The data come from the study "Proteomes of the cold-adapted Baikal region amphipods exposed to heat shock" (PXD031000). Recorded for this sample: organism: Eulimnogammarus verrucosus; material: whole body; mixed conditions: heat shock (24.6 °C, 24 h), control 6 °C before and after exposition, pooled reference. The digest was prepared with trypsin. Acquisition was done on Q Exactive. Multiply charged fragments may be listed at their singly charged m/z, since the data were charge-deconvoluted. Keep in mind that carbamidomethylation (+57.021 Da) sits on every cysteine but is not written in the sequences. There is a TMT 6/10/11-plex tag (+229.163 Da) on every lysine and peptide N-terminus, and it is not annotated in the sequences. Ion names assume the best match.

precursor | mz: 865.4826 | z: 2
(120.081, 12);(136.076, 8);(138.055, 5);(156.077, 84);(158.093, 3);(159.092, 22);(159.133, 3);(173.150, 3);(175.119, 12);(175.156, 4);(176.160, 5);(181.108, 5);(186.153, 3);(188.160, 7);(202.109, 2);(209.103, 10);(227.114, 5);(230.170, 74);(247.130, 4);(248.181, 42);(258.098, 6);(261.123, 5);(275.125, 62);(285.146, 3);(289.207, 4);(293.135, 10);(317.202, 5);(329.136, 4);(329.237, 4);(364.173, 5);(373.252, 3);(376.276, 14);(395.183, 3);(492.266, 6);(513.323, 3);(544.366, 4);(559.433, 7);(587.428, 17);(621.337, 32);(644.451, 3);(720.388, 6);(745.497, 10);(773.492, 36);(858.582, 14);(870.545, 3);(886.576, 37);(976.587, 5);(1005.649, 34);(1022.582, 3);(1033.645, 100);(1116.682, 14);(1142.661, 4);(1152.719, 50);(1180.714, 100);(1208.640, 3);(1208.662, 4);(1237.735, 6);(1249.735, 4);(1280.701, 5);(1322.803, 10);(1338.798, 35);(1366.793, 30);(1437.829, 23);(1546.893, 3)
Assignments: [(156.077, "y1"), (293.135, "y2"), (364.173, "y3"), (587.428, "b1"), (644.451, "b2"), (773.492, "b3"), (886.576, "b4"), (1033.645, "b5"), (1180.714, "b6"), (1366.793, "b7"), (1437.829, "b8"), (275.125, "y2-H2O"), (559.433, "a1"), (745.497, "a3"), (858.582, "a4"), (1005.649, "a5"), (1152.719, "a6"), (1338.798, "a7"), (181.108, "AH-CO internal"), (209.103, "AH internal"), (395.183, "WAH internal"), (120.081, "imm F"), (159.092, "imm W"), (230.170, "cleaved tag")]
Top hit: KGELFFWAHH
Match confidence: 99%
PTMs: only the fixed ones; Elemental formula: C79[13C]8H122N18[15N]2O17; Precursor mass error: +0.0 ppm; Intensity explained: 75%; Bonds covered: 9 of 9; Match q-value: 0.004; Measured neutral mass: 1728.951 Da; Specificity: one end was not made by the enzyme; Order not shown by the fragments: none